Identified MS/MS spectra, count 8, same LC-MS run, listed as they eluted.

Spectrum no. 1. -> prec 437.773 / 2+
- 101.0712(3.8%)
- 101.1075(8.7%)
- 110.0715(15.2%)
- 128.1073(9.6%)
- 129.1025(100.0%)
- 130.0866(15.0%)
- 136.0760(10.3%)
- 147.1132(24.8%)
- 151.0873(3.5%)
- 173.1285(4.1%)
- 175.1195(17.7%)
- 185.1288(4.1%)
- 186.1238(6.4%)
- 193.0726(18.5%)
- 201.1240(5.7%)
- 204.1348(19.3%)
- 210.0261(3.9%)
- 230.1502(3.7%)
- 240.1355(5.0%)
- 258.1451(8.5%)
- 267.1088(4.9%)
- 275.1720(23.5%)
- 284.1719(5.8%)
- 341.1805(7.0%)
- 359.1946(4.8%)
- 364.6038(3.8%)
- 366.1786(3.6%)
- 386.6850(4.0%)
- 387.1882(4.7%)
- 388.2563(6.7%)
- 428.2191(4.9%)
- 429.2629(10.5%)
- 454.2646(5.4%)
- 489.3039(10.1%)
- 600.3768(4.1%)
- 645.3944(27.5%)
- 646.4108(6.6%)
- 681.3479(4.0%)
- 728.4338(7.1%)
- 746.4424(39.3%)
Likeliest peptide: KTGVTIAGK
Match confidence: firm
Competing matches: none close
Explained intensity: 70%
Ion assignments:
- 101.0712(3.8%) = unknown
- 101.1075(8.7%) = a(1)
- 110.0715(15.2%) = unknown
- 128.1073(9.6%) = unknown
- 129.1025(100.0%) = y(1)-H2O
- 130.0866(15.0%) = y(1)-NH3
- 136.0760(10.3%) = unknown
- 147.1132(24.8%) = y(1)
- 151.0873(3.5%) = unknown
- 173.1285(4.1%) = internal VT-CO
- 175.1195(17.7%) = unknown
- 185.1288(4.1%) = internal IA
- 186.1238(6.4%) = y(2)-H2O
- 193.0726(18.5%) = unknown
- 201.1240(5.7%) = internal VT
- 204.1348(19.3%) = y(2)
- 210.0261(3.9%) = unknown
- 230.1502(3.7%) = b(2)
- 240.1355(5.0%) = unknown
- 258.1451(8.5%) = y(3)-NH3
- 267.1088(4.9%) = unknown
- 275.1720(23.5%) = y(3)
- 284.1719(5.8%) = unknown
- 341.1805(7.0%) = unknown
- 359.1946(4.8%) = internal TGVT
- 364.6038(3.8%) = unknown
- 366.1786(3.6%) = unknown
- 386.6850(4.0%) = unknown
- 387.1882(4.7%) = unknown
- 388.2563(6.7%) = y(4)
- 428.2191(4.9%) = unknown
- 429.2629(10.5%) = prec-NH3++
- 454.2646(5.4%) = unknown
- 489.3039(10.1%) = y(5)
- 600.3768(4.1%) = b(6)
- 645.3944(27.5%) = y(7)
- 646.4108(6.6%) = unknown
- 681.3479(4.0%) = unknown
- 728.4338(7.1%) = b(8)
- 746.4424(39.3%) = y(8)

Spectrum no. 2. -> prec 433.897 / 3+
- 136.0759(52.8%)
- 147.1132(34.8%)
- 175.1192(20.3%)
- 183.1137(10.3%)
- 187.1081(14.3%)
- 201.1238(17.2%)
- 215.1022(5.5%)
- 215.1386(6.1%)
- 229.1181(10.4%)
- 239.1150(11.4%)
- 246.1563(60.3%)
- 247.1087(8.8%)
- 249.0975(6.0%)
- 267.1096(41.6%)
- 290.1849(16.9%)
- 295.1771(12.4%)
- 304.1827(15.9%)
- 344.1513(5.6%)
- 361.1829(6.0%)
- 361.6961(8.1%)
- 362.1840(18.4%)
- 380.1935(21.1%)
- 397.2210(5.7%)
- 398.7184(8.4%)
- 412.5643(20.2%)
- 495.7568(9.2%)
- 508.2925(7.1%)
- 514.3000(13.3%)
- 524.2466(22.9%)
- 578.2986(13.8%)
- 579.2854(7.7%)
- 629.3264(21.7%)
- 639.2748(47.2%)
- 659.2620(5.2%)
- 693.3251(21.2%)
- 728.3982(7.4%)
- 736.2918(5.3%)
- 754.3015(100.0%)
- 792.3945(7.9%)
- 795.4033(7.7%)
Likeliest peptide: HEIKVDGQM[+15.9949]VK
Match confidence: firm
Competing matches: none close
Explained intensity: 38%
Ion assignments:
- 136.0759(52.8%) = unknown
- 147.1132(34.8%) = y(1)
- 175.1192(20.3%) = unknown
- 183.1137(10.3%) = unknown
- 187.1081(14.3%) = unknown
- 201.1238(17.2%) = unknown
- 215.1022(5.5%) = unknown
- 215.1386(6.1%) = unknown
- 229.1181(10.4%) = unknown
- 239.1150(11.4%) = a(2)
- 246.1563(60.3%) = unknown
- 247.1087(8.8%) = unknown
- 249.0975(6.0%) = b(2)-H2O
- 267.1096(41.6%) = b(2)
- 290.1849(16.9%) = unknown
- 295.1771(12.4%) = b(5)-H2O++
- 304.1827(15.9%) = b(5)++
- 344.1513(5.6%) = unknown
- 361.1829(6.0%) = unknown
- 361.6961(8.1%) = b(6)++
- 362.1840(18.4%) = b(3)-H2O
- 380.1935(21.1%) = b(3)
- 397.2210(5.7%) = unknown
- 398.7184(8.4%) = unknown
- 412.5643(20.2%) = prec-CH4SO+++
- 495.7568(9.2%) = unknown
- 508.2925(7.1%) = b(4)
- 514.3000(13.3%) = y(5)-CH4SO
- 524.2466(22.9%) = unknown
- 578.2986(13.8%) = y(5)
- 579.2854(7.7%) = unknown
- 629.3264(21.7%) = y(6)-CH4SO
- 639.2748(47.2%) = unknown
- 659.2620(5.2%) = unknown
- 693.3251(21.2%) = y(6)
- 728.3982(7.4%) = y(7)-CH4SO
- 736.2918(5.3%) = unknown
- 754.3015(100.0%) = unknown
- 792.3945(7.9%) = y(7)
- 795.4033(7.7%) = unknown
Likely also present: IDDYDAR, 2+, precursor 434.20. Ions: y(1) 175.12, b(2) 229.12, y(2) 246.16, y(3) 361.18, y(4) 524.25, y(5) 639.27, y(6) 754.30

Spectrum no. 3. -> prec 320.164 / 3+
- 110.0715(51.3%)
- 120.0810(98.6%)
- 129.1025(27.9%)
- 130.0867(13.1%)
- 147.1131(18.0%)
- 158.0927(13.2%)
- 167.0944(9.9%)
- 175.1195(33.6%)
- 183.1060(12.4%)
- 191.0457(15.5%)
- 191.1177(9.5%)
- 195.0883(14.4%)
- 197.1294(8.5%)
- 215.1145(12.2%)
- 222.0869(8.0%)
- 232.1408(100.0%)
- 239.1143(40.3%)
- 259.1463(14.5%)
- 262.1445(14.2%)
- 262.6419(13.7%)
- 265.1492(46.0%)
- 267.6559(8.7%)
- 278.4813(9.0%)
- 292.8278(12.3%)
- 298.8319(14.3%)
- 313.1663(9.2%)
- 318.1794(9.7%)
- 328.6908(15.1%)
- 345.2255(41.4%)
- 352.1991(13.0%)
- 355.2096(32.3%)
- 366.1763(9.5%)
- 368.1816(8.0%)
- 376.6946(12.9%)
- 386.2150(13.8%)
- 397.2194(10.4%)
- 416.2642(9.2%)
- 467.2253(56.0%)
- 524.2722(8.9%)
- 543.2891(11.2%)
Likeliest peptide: THLDM[+15.9949]IGR
Match confidence: firm
Competing matches: none close
Explained intensity: 45%
Species: Bombyx mori
Ion assignments:
- 110.0715(51.3%) = imm(H)
- 120.0810(98.6%) = unknown
- 129.1025(27.9%) = unknown
- 130.0867(13.1%) = unknown
- 147.1131(18.0%) = unknown
- 158.0927(13.2%) = y(1)-NH3
- 167.0944(9.9%) = unknown
- 175.1195(33.6%) = y(1)
- 183.1060(12.4%) = unknown
- 191.0457(15.5%) = unknown
- 191.1177(9.5%) = unknown
- 195.0883(14.4%) = unknown
- 197.1294(8.5%) = unknown
- 215.1145(12.2%) = y(2)-NH3
- 222.0869(8.0%) = unknown
- 232.1408(100.0%) = y(2)
- 239.1143(40.3%) = b(2)
- 259.1463(14.5%) = unknown
- 262.1445(14.2%) = unknown
- 262.6419(13.7%) = unknown
- 265.1492(46.0%) = unknown
- 267.6559(8.7%) = unknown
- 278.4813(9.0%) = unknown
- 292.8278(12.3%) = unknown
- 298.8319(14.3%) = prec-CH4SO+++
- 313.1663(9.2%) = unknown
- 318.1794(9.7%) = unknown
- 328.6908(15.1%) = unknown
- 345.2255(41.4%) = y(3)
- 352.1991(13.0%) = b(3)
- 355.2096(32.3%) = unknown
- 366.1763(9.5%) = internal HLD
- 368.1816(8.0%) = unknown
- 376.6946(12.9%) = unknown
- 386.2150(13.8%) = unknown
- 397.2194(10.4%) = unknown
- 416.2642(9.2%) = unknown
- 467.2253(56.0%) = b(4)
- 524.2722(8.9%) = unknown
- 543.2891(11.2%) = y(5)-CH4SO

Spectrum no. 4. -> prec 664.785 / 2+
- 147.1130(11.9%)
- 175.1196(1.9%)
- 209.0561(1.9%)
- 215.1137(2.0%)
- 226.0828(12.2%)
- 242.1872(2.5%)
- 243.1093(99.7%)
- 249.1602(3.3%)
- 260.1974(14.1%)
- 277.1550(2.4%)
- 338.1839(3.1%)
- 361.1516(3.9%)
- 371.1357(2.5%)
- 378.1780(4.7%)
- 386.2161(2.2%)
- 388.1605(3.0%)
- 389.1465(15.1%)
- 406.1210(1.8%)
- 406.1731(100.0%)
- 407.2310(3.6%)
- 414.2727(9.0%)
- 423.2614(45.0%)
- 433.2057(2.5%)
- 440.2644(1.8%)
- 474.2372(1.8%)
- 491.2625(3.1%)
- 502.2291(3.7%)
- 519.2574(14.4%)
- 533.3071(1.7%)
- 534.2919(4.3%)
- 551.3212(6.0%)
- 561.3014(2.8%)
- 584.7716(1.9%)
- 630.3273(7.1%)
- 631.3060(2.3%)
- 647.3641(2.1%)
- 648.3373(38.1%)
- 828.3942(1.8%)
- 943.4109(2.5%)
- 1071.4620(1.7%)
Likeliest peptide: C[+57.0215]PQDYSGNPYK
Match confidence: good
Competing matches: none close
Explained intensity: 5%
Species: Bombyx mori
Ion assignments:
- 147.1130(11.9%) = y(1)
- 175.1196(1.9%) = unknown
- 209.0561(1.9%) = unknown
- 215.1137(2.0%) = unknown
- 226.0828(12.2%) = unknown
- 242.1872(2.5%) = unknown
- 243.1093(99.7%) = unknown
- 249.1602(3.3%) = unknown
- 260.1974(14.1%) = unknown
- 277.1550(2.4%) = unknown
- 338.1839(3.1%) = unknown
- 361.1516(3.9%) = unknown
- 371.1357(2.5%) = unknown
- 378.1780(4.7%) = unknown
- 386.2161(2.2%) = unknown
- 388.1605(3.0%) = unknown
- 389.1465(15.1%) = unknown
- 406.1210(1.8%) = unknown
- 406.1731(100.0%) = unknown
- 407.2310(3.6%) = y(3)
- 414.2727(9.0%) = unknown
- 423.2614(45.0%) = unknown
- 433.2057(2.5%) = unknown
- 440.2644(1.8%) = unknown
- 474.2372(1.8%) = unknown
- 491.2625(3.1%) = unknown
- 502.2291(3.7%) = unknown
- 519.2574(14.4%) = unknown
- 533.3071(1.7%) = unknown
- 534.2919(4.3%) = unknown
- 551.3212(6.0%) = unknown
- 561.3014(2.8%) = unknown
- 584.7716(1.9%) = y(10)++
- 630.3273(7.1%) = unknown
- 631.3060(2.3%) = unknown
- 647.3641(2.1%) = unknown
- 648.3373(38.1%) = unknown
- 828.3942(1.8%) = y(7)
- 943.4109(2.5%) = y(8)
- 1071.4620(1.7%) = y(9)

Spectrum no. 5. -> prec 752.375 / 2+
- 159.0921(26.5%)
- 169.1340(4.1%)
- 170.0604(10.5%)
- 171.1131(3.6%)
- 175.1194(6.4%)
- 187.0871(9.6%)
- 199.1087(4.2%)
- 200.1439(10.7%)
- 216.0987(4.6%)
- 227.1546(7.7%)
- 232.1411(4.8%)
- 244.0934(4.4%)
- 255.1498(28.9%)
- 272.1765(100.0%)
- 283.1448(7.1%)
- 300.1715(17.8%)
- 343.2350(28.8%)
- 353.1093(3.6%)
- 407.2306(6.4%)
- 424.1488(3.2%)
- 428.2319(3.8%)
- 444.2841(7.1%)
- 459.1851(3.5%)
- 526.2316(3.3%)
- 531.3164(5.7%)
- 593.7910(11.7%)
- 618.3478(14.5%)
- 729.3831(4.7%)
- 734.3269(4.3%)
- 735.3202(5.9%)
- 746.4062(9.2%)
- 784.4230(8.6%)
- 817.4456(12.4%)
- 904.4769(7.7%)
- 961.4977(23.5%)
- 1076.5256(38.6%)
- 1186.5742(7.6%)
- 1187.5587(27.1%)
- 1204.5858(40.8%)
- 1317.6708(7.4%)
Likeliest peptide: WIQDGSAQSSTPVK
Match confidence: firm
Competing matches: none close
Explained intensity: 77%
Ion assignments:
- 159.0921(26.5%) = imm(W)
- 169.1340(4.1%) = unknown
- 170.0604(10.5%) = unknown
- 171.1131(3.6%) = internal TP-CO
- 175.1194(6.4%) = unknown
- 187.0871(9.6%) = unknown
- 199.1087(4.2%) = internal TP
- 200.1439(10.7%) = unknown
- 216.0987(4.6%) = internal QS
- 227.1546(7.7%) = unknown
- 232.1411(4.8%) = unknown
- 244.0934(4.4%) = internal QD
- 255.1498(28.9%) = unknown
- 272.1765(100.0%) = a(2)
- 283.1448(7.1%) = unknown
- 300.1715(17.8%) = b(2)
- 343.2350(28.8%) = y(3)
- 353.1093(3.6%) = unknown
- 407.2306(6.4%) = unknown
- 424.1488(3.2%) = unknown
- 428.2319(3.8%) = b(3)
- 444.2841(7.1%) = y(4)
- 459.1851(3.5%) = unknown
- 526.2316(3.3%) = b(4)-NH3
- 531.3164(5.7%) = y(5)
- 593.7910(11.7%) = y(12)-H2O++
- 618.3478(14.5%) = y(6)
- 729.3831(4.7%) = y(7)-NH3
- 734.3269(4.3%) = unknown
- 735.3202(5.9%) = unknown
- 746.4062(9.2%) = y(7)
- 784.4230(8.6%) = unknown
- 817.4456(12.4%) = y(8)
- 904.4769(7.7%) = y(9)
- 961.4977(23.5%) = y(10)
- 1076.5256(38.6%) = y(11)
- 1186.5742(7.6%) = y(12)-H2O
- 1187.5587(27.1%) = y(12)-NH3
- 1204.5858(40.8%) = y(12)
- 1317.6708(7.4%) = y(13)

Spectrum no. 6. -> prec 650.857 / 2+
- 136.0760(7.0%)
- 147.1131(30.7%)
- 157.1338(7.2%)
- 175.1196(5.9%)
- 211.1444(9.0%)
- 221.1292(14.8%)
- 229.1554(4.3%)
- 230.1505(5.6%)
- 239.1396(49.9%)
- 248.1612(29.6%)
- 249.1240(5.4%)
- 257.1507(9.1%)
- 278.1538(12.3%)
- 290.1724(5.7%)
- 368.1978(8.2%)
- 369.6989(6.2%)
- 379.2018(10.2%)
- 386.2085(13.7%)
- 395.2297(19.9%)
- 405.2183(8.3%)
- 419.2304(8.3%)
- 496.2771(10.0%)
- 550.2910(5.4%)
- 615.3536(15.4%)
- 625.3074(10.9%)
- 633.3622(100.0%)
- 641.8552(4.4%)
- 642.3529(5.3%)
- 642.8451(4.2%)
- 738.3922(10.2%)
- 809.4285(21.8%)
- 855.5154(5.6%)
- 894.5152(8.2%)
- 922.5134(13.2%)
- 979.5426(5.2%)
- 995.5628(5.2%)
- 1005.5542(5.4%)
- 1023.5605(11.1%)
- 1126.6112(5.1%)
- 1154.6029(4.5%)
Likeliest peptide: RNPGAELALTMK
Match confidence: firm
Competing matches: none close
Explained intensity: 33%
Species: Bombyx mori
Ion assignments:
- 136.0760(7.0%) = unknown
- 147.1131(30.7%) = y(1)
- 157.1338(7.2%) = unknown
- 175.1196(5.9%) = unknown
- 211.1444(9.0%) = unknown
- 221.1292(14.8%) = unknown
- 229.1554(4.3%) = unknown
- 230.1505(5.6%) = unknown
- 239.1396(49.9%) = unknown
- 248.1612(29.6%) = unknown
- 249.1240(5.4%) = unknown
- 257.1507(9.1%) = unknown
- 278.1538(12.3%) = y(2)
- 290.1724(5.7%) = unknown
- 368.1978(8.2%) = unknown
- 369.6989(6.2%) = b(7)++
- 379.2018(10.2%) = y(3)
- 386.2085(13.7%) = unknown
- 395.2297(19.9%) = unknown
- 405.2183(8.3%) = b(8)++
- 419.2304(8.3%) = unknown
- 496.2771(10.0%) = unknown
- 550.2910(5.4%) = unknown
- 615.3536(15.4%) = unknown
- 625.3074(10.9%) = b(6)
- 633.3622(100.0%) = unknown
- 641.8552(4.4%) = prec-H2O++
- 642.3529(5.3%) = prec-H2O++ iso1
- 642.8451(4.2%) = unknown
- 738.3922(10.2%) = b(7)
- 809.4285(21.8%) = b(8)
- 855.5154(5.6%) = unknown
- 894.5152(8.2%) = a(9)
- 922.5134(13.2%) = b(9)
- 979.5426(5.2%) = unknown
- 995.5628(5.2%) = a(10)
- 1005.5542(5.4%) = b(10)-H2O
- 1023.5605(11.1%) = b(10)
- 1126.6112(5.1%) = a(11)
- 1154.6029(4.5%) = b(11)

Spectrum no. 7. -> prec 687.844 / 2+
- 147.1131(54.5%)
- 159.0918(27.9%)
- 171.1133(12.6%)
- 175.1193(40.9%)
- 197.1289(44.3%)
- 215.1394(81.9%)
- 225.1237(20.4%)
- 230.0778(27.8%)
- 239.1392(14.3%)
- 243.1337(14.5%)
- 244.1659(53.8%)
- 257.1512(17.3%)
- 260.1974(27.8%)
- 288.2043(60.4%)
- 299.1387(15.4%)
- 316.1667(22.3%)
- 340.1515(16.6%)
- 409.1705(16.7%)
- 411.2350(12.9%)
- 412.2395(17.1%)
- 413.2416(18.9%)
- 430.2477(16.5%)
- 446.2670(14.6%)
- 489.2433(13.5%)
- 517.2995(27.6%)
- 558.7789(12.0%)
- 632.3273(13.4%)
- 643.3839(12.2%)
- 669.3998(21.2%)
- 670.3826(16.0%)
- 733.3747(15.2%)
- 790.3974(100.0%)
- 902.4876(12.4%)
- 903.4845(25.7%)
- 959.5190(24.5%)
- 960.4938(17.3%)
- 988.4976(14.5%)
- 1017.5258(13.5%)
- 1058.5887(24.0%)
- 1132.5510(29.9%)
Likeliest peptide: EIDNLGTDAGELK
Match confidence: firm
Competing matches: none close
Explained intensity: 48%
Species: Bombyx mori
Ion assignments:
- 147.1131(54.5%) = y(1)
- 159.0918(27.9%) = unknown
- 171.1133(12.6%) = internal LG
- 175.1193(40.9%) = unknown
- 197.1289(44.3%) = unknown
- 215.1394(81.9%) = a(2)
- 225.1237(20.4%) = b(2)-H2O
- 230.0778(27.8%) = internal DN
- 239.1392(14.3%) = unknown
- 243.1337(14.5%) = b(2)
- 244.1659(53.8%) = unknown
- 257.1512(17.3%) = unknown
- 260.1974(27.8%) = y(2)
- 288.2043(60.4%) = unknown
- 299.1387(15.4%) = unknown
- 316.1667(22.3%) = unknown
- 340.1515(16.6%) = b(3)-H2O
- 409.1705(16.7%) = unknown
- 411.2350(12.9%) = unknown
- 412.2395(17.1%) = unknown
- 413.2416(18.9%) = unknown
- 430.2477(16.5%) = unknown
- 446.2670(14.6%) = y(4)
- 489.2433(13.5%) = unknown
- 517.2995(27.6%) = y(5)
- 558.7789(12.0%) = unknown
- 632.3273(13.4%) = y(6)
- 643.3839(12.2%) = unknown
- 669.3998(21.2%) = unknown
- 670.3826(16.0%) = unknown
- 733.3747(15.2%) = y(7)
- 790.3974(100.0%) = y(8)
- 902.4876(12.4%) = unknown
- 903.4845(25.7%) = y(9)
- 959.5190(24.5%) = unknown
- 960.4938(17.3%) = unknown
- 988.4976(14.5%) = unknown
- 1017.5258(13.5%) = y(10)
- 1058.5887(24.0%) = unknown
- 1132.5510(29.9%) = y(11)

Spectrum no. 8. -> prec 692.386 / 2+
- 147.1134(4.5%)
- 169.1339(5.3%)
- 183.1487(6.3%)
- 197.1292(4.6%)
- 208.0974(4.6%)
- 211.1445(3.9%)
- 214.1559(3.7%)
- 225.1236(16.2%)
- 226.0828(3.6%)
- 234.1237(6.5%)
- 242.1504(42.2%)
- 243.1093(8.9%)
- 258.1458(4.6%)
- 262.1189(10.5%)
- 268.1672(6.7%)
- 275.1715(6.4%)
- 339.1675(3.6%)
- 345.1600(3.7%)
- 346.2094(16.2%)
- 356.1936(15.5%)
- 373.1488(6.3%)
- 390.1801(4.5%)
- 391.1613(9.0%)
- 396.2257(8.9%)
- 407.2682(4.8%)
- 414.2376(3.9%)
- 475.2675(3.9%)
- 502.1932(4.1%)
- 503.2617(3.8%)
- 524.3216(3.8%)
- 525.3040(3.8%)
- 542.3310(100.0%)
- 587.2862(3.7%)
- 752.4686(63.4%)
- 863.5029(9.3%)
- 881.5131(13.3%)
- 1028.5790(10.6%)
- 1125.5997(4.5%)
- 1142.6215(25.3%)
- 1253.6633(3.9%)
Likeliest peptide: IQNFEPIPVAQK
Match confidence: firm
Competing matches: none close
Explained intensity: 94%
Species: Bombyx mori
Ion assignments:
- 147.1134(4.5%) = y(1)
- 169.1339(5.3%) = internal PV-CO
- 183.1487(6.3%) = internal PI-CO
- 197.1292(4.6%) = internal PV
- 208.0974(4.6%) = unknown
- 211.1445(3.9%) = internal PI
- 214.1559(3.7%) = a(2)
- 225.1236(16.2%) = b(2)-NH3
- 226.0828(3.6%) = unknown
- 234.1237(6.5%) = internal NF-CO
- 242.1504(42.2%) = b(2)
- 243.1093(8.9%) = internal QN
- 258.1458(4.6%) = y(2)-NH3
- 262.1189(10.5%) = internal NF
- 268.1672(6.7%) = internal PVA
- 275.1715(6.4%) = y(2)
- 339.1675(3.6%) = b(3)-NH3
- 345.1600(3.7%) = unknown
- 346.2094(16.2%) = y(3)
- 356.1936(15.5%) = b(3)
- 373.1488(6.3%) = internal NFE-H2O
- 390.1801(4.5%) = internal QNF
- 391.1613(9.0%) = internal NFE
- 396.2257(8.9%) = internal PVAQ
- 407.2682(4.8%) = internal PIPV
- 414.2376(3.9%) = unknown
- 475.2675(3.9%) = a(4)
- 502.1932(4.1%) = unknown
- 503.2617(3.8%) = b(4)
- 524.3216(3.8%) = unknown
- 525.3040(3.8%) = y(5)-NH3
- 542.3310(100.0%) = y(5)
- 587.2862(3.7%) = unknown
- 752.4686(63.4%) = y(7)
- 863.5029(9.3%) = y(8)-H2O
- 881.5131(13.3%) = y(8)
- 1028.5790(10.6%) = y(9)
- 1125.5997(4.5%) = y(10)-NH3
- 1142.6215(25.3%) = y(10)
- 1253.6633(3.9%) = y(11)-NH3

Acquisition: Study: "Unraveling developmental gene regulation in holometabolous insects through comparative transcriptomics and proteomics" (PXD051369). The sample comes from Bombyx mori. The sample: material: whole animal; time: pupa, day 3 post-pupation; stage: pupa. Protease: trypsin. Instrument = Orbitrap Exploris 480; fragmentation = HCD.